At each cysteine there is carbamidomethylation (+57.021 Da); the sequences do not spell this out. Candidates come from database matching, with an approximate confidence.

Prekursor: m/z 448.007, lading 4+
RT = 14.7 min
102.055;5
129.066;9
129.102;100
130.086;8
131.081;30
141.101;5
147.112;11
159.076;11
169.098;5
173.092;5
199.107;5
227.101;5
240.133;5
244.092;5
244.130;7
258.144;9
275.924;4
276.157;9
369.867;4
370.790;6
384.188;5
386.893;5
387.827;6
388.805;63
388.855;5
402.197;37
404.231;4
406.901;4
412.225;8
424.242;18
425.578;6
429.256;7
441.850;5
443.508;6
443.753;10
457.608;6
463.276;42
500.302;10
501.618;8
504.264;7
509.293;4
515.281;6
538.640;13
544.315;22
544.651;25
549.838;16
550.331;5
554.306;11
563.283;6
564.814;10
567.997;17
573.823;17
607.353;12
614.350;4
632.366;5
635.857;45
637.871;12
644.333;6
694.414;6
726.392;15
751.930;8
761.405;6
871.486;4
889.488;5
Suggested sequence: SAKDLKEKKEKVEEK
Confidence: 99%
Not ruled out: none
Modifications: none | Chemical formula: C77H137N21O27 | Bonds covered: 13 of 14 | Protein's organism: Homo sapiens | Residues whose order the peaks leave open: V12-E13
Matched peaks: 102.055 -> E immonium, 129.102 -> y1-H2O, 130.086 -> y1-NH3, 131.081 -> a2, 147.112 -> y1, 159.076 -> b2, 244.130 -> int KD, 258.144 -> b5(2+), 276.157 -> y2, 384.188 -> b4-H2O, 402.197 -> b4, 425.578 -> y10(3+), 429.256 -> b11(3+), 443.508 -> parent-H2O(4+), 443.753 -> parent-NH3(4+), 463.276 -> y11(3+), 500.302 -> y8-H2O(2+), 501.618 -> y12(3+), 504.264 -> y4, 509.293 -> y8(2+), 515.281 -> b5, 544.315 -> y13(3+), 544.651 -> y13(3+) 13C, 564.814 -> y9-H2O(2+), 567.997 -> y14(3+), 573.823 -> y9(2+), 614.350 -> y5-H2O, 632.366 -> y5, 637.871 -> y10(2+), 694.414 -> y11(2+), 751.930 -> y12(2+), 761.405 -> y6, 871.486 -> y7-H2O, 889.488 -> y7

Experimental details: Sample: Homo sapiens. Peptides were fragmented with HCD.